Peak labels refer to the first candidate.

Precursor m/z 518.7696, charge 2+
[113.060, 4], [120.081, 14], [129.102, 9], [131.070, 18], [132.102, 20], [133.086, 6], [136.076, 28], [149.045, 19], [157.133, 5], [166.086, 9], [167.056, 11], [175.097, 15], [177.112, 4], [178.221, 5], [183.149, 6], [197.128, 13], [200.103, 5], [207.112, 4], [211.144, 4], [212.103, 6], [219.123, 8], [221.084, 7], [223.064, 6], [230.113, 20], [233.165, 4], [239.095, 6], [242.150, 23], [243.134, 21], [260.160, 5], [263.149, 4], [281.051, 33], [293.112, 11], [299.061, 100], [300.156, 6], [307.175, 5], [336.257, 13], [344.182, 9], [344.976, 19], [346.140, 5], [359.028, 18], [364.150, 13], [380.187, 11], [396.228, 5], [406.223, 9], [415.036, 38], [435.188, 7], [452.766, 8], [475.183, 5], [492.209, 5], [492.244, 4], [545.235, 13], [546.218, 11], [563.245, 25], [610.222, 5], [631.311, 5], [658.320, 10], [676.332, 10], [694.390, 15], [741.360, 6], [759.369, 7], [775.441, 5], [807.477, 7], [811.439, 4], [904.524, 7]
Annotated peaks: 132.102 [y1] | 260.160 [y2] | 200.103 [b2] | 492.209 [b4] | 563.245 [b5] | 676.332 [b6] | 242.150 [y2-H2O] | 243.134 [y2-NH3] | 344.182 [y3-NH3] | 346.140 [b3-NH3] | 475.183 [b4-NH3] | 545.235 [b5-H2O] | 546.218 [b5-NH3] | 658.320 [b6-H2O] | 759.369 [b7-H2O] | 364.150 [internal AYE] | 435.188 [internal AYEA] | 136.076 [Y immonium]
Top candidate: QAYEALTQI (very strong)
PTMs: none
Chemical formula: C46H73N11O16
Calculated mass: 1035.5237 Da
Mass error: +0.9 ppm
Cleavages seen: 6 of 8
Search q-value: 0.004
Protein: Nuclear pore complex protein Nup160 (NUP160, Q12769)
Observed mass: 1035.525 Da
Order taken from the database: Q1-A2, Y3-E4

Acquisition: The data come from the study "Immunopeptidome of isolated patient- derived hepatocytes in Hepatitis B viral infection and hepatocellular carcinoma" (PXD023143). Sample organism: Homo sapiens. Sample details: extract: HLA-I bound peptides (immunoprecipitation). Proteolytic digestion was not part of the sample preparation. The peptide ions were fragmented by HCD; the mass spectrometer was Orbitrap Fusion Lumos.